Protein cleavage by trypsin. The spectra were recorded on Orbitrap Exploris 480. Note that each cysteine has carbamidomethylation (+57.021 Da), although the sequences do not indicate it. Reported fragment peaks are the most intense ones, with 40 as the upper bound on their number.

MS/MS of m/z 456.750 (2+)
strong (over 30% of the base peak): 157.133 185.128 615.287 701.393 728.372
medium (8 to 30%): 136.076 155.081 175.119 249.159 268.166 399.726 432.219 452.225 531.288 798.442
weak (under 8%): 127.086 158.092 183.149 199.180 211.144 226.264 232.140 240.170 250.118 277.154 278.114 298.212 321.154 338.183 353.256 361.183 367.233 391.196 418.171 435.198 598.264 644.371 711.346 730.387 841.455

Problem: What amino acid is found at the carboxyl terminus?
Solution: Arginine (R).

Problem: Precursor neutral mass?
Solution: That works out to 911.485 Da: (m/z − 1.00728) × 2.

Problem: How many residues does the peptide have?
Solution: Number of residues: 7.

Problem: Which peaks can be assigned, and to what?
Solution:
175.119	y1 +R
338.183	y2 +Y
452.225	y3 +N
615.287	y4 +Y
728.372	y5 +L
841.455	y6 +I
185.128	b2 +AI
298.212	b3 +L
158.092	y1-NH3
321.154	y2-NH3
435.198	y3-NH3
598.264	y4-NH3
711.346	y5-NH3
157.133	a2
249.159	internal LY-CO
250.118	internal YN-CO
277.154	internal LY
278.114	internal YN
391.196	internal LYN
136.076	imm Y

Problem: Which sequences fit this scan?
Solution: AILYNYR
Estimated probability: 99%
Lower-ranked matches: -
Likely also present: LPGIVAEGR [z=2] - b2 211.144, y2 232.140, b3 268.166, y3 361.183, y4 432.219, y5 531.288, y6 644.371, y7 701.393, y8 798.442